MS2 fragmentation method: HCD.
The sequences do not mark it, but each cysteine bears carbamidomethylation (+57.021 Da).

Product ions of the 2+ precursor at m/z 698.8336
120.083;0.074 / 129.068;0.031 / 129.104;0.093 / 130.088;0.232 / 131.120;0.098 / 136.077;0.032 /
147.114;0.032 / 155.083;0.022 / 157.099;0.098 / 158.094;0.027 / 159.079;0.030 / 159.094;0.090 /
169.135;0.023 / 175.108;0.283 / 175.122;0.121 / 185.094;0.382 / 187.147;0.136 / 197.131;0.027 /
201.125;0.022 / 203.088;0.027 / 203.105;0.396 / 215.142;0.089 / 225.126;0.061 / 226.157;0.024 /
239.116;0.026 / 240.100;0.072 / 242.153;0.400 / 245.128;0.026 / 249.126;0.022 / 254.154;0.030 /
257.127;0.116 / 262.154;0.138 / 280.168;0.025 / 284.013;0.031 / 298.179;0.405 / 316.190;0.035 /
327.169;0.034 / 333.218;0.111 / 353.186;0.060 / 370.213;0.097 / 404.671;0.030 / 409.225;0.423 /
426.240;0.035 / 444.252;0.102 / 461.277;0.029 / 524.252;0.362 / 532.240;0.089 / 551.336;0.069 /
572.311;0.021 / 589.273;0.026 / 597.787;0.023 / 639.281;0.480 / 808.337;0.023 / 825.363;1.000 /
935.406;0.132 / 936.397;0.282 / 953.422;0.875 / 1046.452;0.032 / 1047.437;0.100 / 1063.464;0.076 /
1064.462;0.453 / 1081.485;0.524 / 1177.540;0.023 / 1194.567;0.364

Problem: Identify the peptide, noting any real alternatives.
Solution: TTLQQWDDFSR 99%

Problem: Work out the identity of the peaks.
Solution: immonium F at 120.08 | y1-NH3 at 158.09 | immonium W at 159.09 | a2 at 175.11 | y1 at 175.12 | b2-H2O at 185.09 | internal TL-CO at 187.15 | internal TL-H2O at 197.13 | b2 at 203.11 | internal TL at 215.14 | internal LQ at 242.15 | y2-NH3 at 245.13 | internal QQ at 257.13 | y2 at 262.15 | b3-H2O at 298.18 | b3 at 316.19 | internal LQQ at 370.21 | y6-NH3^2 at 404.67 | y3 at 409.23 | b4-H2O at 426.24 | b4 at 444.25 | y4 at 524.25 | y8-H2O^2 at 532.24 | b5 at 572.31 | y9-NH3^2 at 589.27 | y9^2 at 597.79 | y5 at 639.28 | y6-NH3 at 808.34 | y6 at 825.36 | y7-H2O at 935.41 | y7-NH3 at 936.40 | y7 at 953.42 | y8-H2O at 1063.46 | y8-NH3 at 1064.46 | y8 at 1081.49 | y9-NH3 at 1177.54 | y9 at 1194.57

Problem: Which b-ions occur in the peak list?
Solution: b2, b3, b4 and b5.